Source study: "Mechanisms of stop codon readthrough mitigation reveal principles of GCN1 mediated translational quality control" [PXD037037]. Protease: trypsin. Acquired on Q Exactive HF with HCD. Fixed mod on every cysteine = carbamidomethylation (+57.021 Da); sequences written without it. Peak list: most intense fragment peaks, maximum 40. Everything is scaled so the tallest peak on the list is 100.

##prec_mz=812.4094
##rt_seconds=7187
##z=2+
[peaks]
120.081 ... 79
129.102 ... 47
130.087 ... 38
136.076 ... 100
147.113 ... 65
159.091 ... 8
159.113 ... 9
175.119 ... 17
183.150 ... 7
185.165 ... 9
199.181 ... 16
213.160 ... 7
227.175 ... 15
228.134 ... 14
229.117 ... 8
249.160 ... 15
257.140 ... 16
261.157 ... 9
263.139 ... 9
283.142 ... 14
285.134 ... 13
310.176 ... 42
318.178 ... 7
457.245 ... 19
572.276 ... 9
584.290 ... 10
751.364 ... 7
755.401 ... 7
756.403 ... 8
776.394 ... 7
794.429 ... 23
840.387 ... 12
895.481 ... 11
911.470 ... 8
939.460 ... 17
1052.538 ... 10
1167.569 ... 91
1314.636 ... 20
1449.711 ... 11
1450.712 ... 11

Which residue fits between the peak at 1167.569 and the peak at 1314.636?
The peaks are 147.067 apart, matching phenylalanine (F) with residue mass 147.068.

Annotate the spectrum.
120.08: imm. F, 129.10: y1-H2O, 130.09: y1-NH3, 136.08: imm. Y, 147.11: y1, 185.17: internal VL-CO, 213.16: internal VL, 229.12: internal LD, 249.16: a2, 263.14: internal YV, 310.18: y2, 457.25: y3, 572.28: y4, 584.29: b9^2, 840.39: b6, 939.46: b7, 1052.54: b8, 1167.57: b9, 1314.64: b10

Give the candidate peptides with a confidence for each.
- YLDREYVLDFYK | high, 99%